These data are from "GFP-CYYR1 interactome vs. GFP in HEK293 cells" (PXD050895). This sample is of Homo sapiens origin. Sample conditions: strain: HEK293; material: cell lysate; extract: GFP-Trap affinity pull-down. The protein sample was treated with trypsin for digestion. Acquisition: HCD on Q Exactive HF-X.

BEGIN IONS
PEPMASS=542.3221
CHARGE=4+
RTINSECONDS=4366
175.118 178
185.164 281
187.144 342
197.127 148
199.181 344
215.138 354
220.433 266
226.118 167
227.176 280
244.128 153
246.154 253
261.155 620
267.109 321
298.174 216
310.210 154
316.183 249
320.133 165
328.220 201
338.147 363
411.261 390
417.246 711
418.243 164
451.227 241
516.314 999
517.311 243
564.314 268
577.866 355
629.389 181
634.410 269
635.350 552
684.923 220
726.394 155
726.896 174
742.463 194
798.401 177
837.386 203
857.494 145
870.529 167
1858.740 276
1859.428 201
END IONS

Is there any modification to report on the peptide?
Modifications to report: none.

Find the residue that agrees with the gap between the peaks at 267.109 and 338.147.
The two peaks differ by 71.038; this matches alanine (A), residue mass 71.037.

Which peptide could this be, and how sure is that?
EHALLAYTLGVKQLIVGVNK
Probability correct: 99%

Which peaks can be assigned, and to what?
int. TL-CO (187.14); int. TL-H2O (197.13); int. LL-CO (199.18); int. TL (215.14); b4++ (226.12); int. LL (227.18); y2-NH3 (244.13); y2 (261.16); b2 (267.11); b3-H2O (320.13); b3 (338.15); y4 (417.25); b4 (451.23); y5 (516.31); b5 (564.31); y11++ (577.87); y6 (629.39); y12++ (634.41); b6 (635.35); y13++ (684.92); b7 (798.40); y8 (870.53)